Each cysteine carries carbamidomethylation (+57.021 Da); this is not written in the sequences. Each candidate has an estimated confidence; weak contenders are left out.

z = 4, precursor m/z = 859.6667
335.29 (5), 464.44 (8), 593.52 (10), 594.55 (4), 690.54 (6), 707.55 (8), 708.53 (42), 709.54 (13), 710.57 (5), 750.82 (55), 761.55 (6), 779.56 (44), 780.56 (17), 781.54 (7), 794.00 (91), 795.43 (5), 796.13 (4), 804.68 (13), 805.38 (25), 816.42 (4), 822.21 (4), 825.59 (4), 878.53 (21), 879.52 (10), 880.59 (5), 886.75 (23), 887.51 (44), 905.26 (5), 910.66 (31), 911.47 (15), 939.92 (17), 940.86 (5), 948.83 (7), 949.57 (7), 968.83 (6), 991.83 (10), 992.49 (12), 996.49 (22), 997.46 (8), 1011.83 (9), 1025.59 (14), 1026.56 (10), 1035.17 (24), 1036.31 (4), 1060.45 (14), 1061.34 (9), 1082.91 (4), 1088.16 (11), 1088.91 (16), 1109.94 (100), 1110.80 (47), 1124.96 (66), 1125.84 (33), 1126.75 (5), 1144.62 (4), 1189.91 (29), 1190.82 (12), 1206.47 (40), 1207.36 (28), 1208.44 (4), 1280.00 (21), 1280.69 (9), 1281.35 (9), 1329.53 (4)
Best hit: LYSEEKPLEAVPHLEAALQEYFVADEECR (near certain)
PTMs: only the fixed ones
Elemental formula: C153H231N37O51S
Error: +1.1 ppm
Explained intensity: 38%
Bonds covered: 12 of 28
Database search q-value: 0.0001
Peak assignments:
- 335.29: y2
- 464.44: y3
- 593.52: y4
- 708.53: y5
- 779.56: y6
- 878.53: y7
- 1025.59: y8
- 939.92: b17++
- 996.49: b18++
- 1060.45: b19++
- 1124.96: b20++
- 1206.47: b21++
- 1280.00: b22++
- 1329.53: b23++
- 886.75: b23+++
- 991.83: b26+++
- 1088.16: b28+++
- 690.54: y5-H2O
- 761.55: y6-H2O
- 594.55: y4 13C
- 709.54: y5 13C
- 780.56: y6 13C
- 879.52: y7 13C
- 1026.56: y8 13C

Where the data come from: Sampled organism(s): Rattus norvegicus. Sample details: material: neonatal rat cardiomyocytes, membrane protein fraction. The peptides result from digestion with trypsin. Instrument used: Orbitrap Fusion Lumos. Fragment m/z values are accurate only to about 0.5.